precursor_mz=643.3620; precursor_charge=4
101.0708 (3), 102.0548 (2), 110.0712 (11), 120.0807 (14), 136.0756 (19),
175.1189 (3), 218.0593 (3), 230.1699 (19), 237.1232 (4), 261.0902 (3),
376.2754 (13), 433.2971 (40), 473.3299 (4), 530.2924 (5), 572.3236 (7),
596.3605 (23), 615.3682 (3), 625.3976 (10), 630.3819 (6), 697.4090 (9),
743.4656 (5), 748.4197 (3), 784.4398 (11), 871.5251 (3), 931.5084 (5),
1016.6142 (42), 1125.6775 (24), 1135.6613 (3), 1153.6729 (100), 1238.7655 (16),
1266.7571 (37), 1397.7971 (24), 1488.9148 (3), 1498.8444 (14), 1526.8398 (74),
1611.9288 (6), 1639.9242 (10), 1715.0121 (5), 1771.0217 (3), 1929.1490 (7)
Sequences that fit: {"[+229.1629]-NVTK[+229.1629]DHIMEIFSTYGK[+229.1629]": "almost certain, 99%"}
Modified residues: a TMT 6/10/11-plex tag on the N-terminus, a TMT 6/10/11-plex tag on K4 and a TMT 6/10/11-plex tag on K16 | Chemical formula: C108[13C]12H191N24[15N]3O32S | Precursor mass error: +0.2 ppm | Intensity explained: 87% | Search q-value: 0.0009 | Source protein: RNA-binding protein with serine-rich domain 1 (RNPS1, Q15287) | Observed mass: 2569.419 Da | Residues whose order the peaks leave open: N1-D5
Peak identities:
101.0708 (3) "?", 102.0548 (2) "E immonium", 110.0712 (11) "H immonium", 120.0807 (14) "F immonium", 136.0756 (19) "Y immonium",
175.1189 (3) "?", 218.0593 (3) "?", 230.1699 (19) "whole tag", 237.1232 (4) "?", 261.0902 (3) "internal-ME",
376.2754 (13) "y1", 433.2971 (40) "y2", 473.3299 (4) "?", 530.2924 (5) "?", 572.3236 (7) "?",
596.3605 (23) "y3", 615.3682 (3) "?", 625.3976 (10) "?", 630.3819 (6) "?", 697.4090 (9) "y4",
743.4656 (5) "?", 748.4197 (3) "?", 784.4398 (11) "y5", 871.5251 (3) "?", 931.5084 (5) "y6",
1016.6142 (42) "b5", 1125.6775 (24) "a6", 1135.6613 (3) "b6-H2O", 1153.6729 (100) "b6", 1238.7655 (16) "a7",
1266.7571 (37) "b7", 1397.7971 (24) "b8", 1488.9148 (3) "?", 1498.8444 (14) "a9", 1526.8398 (74) "b9",
1611.9288 (6) "a10", 1639.9242 (10) "b10", 1715.0121 (5) "?", 1771.0217 (3) "?", 1929.1490 (7) "?"

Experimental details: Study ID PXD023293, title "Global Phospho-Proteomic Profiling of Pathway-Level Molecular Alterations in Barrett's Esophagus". Origin (species): Homo sapiens. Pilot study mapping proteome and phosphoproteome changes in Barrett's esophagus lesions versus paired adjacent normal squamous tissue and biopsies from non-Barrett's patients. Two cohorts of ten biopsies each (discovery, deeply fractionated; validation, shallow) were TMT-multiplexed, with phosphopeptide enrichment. Sample conditions: material: esophageal biopsy; multiplexed: Barrett's esophagus, paired adjacent normal and non-Barrett's control biopsies. Proteolytic enzyme: trypsin. The instrument used was Q Exactive HF-X. The software merged each recognised isotope cluster into one peak at charge 1.